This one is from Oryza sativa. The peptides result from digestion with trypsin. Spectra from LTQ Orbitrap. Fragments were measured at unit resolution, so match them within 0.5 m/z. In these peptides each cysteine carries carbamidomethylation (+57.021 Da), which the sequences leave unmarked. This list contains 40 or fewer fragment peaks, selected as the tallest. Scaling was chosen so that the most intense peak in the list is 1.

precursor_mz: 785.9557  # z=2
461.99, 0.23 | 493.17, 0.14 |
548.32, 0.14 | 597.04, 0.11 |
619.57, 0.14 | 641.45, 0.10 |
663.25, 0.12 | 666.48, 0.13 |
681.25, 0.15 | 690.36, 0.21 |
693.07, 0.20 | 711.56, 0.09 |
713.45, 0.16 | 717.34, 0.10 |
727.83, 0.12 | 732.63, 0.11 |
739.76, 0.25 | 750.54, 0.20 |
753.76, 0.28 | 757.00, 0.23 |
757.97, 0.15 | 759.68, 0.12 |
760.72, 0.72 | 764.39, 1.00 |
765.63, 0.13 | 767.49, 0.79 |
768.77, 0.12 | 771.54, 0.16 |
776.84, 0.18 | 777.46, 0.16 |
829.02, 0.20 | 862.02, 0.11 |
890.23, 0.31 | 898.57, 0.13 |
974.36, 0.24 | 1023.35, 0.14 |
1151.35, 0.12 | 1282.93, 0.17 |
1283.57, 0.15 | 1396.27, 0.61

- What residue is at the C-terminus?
  Arginine, i.e. R.

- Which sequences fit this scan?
  ANPLATILSAAM[Oxidation]LLR (firm, 99%)

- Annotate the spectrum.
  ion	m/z
y4	548.32
b7-H2O	663.25
b7	681.25
y6	690.36
y14^2	750.54
precursor-H2O^2	776.84
y8	890.23
b11	1023.35
b13	1283.57

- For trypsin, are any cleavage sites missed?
  Zero.